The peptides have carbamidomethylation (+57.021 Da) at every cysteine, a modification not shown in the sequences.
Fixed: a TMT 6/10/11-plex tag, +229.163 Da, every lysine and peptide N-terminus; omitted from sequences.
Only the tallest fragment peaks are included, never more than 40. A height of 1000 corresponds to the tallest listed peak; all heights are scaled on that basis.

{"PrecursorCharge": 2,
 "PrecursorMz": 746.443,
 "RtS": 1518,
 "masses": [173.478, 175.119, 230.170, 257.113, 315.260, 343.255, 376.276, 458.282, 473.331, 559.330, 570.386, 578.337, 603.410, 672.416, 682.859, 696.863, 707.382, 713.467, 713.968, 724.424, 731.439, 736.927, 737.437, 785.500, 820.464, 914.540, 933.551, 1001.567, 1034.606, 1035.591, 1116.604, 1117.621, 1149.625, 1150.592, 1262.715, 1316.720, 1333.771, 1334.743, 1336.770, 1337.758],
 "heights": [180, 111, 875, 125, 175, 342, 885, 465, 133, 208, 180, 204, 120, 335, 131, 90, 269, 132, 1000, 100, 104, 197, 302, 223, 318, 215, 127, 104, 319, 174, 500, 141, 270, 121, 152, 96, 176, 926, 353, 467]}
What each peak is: y1 +K 376.276; y3 +SD 578.337; y4 +E 707.382; y5 +I 820.464; y6 +I 933.551; y7 +T 1034.606; y8 +D 1149.625; b1 +L 343.255; b2 +D 458.282; b3 +T 559.330; b4 +I 672.416; b5 +I 785.500; b6 +E 914.540; b7 +S 1001.567; b8 +D 1116.604; a1 315.260; p-H2O^2+ 737.437; tag ion 230.170
Hits:
1) LDTIIESDK (prob. 90%)
Modifications: only the fixed ones; Molecular formula: C60[13C]8H116N12[15N]2O22; Calculated mass: 1490.8598 Da; Cleavages seen: 8 of 8; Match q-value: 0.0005

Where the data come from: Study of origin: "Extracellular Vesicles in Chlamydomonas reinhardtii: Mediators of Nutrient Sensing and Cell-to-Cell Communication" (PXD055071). Taxonomy: Chlamydomonas reinhardtii. Recorded for this sample: material: extracellular vesicles from culture medium. The proteins had been digested by trypsin. Mass spectrometer: Orbitrap Fusion. Fragmentation method: HCD.